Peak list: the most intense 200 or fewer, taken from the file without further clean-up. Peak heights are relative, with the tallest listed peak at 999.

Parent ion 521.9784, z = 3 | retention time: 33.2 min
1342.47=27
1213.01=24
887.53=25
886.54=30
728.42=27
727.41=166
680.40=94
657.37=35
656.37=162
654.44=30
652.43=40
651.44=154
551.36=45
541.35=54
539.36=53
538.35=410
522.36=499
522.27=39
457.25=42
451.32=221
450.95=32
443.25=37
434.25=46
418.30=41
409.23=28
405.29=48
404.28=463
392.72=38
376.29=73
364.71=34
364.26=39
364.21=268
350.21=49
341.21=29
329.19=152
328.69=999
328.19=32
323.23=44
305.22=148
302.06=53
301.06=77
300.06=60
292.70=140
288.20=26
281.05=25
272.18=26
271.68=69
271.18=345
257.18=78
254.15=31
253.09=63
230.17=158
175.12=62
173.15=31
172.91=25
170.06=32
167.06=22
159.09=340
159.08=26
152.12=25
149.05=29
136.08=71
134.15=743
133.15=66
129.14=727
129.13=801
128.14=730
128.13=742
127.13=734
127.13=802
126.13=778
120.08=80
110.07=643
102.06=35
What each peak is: y1 +K[TMTpro] = 451.32, y2 +S = 538.35, y3 +L = 651.44, b1 +[TMTpro]-V = 404.28, b2 +H = 541.35, b2++ = 271.18, b3 +D = 656.37, b3++ = 328.69, b4 +A = 727.41, b4++ = 364.21, b5++ +W = 457.25, a1 = 376.29, HD internal = 253.09, H immonium = 110.07, W immonium = 159.09, intact tag = 305.22, reporter ion = 126.13, reporter ion = 127.13, reporter ion = 127.13, reporter ion = 128.13, reporter ion = 128.14, reporter ion = 129.13, reporter ion = 129.14, reporter ion = 133.15, reporter ion = 134.15, b2++ 13C = 271.68, b2++ 13C2 = 272.18, b3++ 13C = 329.19, b4++ 13C = 364.71, b1 13C = 405.29, y2 13C = 539.36, b3 13C = 657.37
Matches:
1. [TMTpro]-VHDAWLSK[TMTpro] (prob. 99%)
Modified residues: a TMTpro tag on the N-terminus and a TMTpro tag on K8; Mass error: +4.3 ppm; Share of listed intensity explained: 82%; Cleavages seen: 7 of 7; Protein's organism: Mus musculus; Residues whose order the peaks leave open: none

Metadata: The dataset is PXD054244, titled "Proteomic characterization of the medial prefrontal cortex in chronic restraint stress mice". This sample is of Mus musculus origin. Sample conditions: material: medial prefrontal cortex. Digestion was done with trypsin. Instrument of acquisition: Orbitrap Fusion Lumos.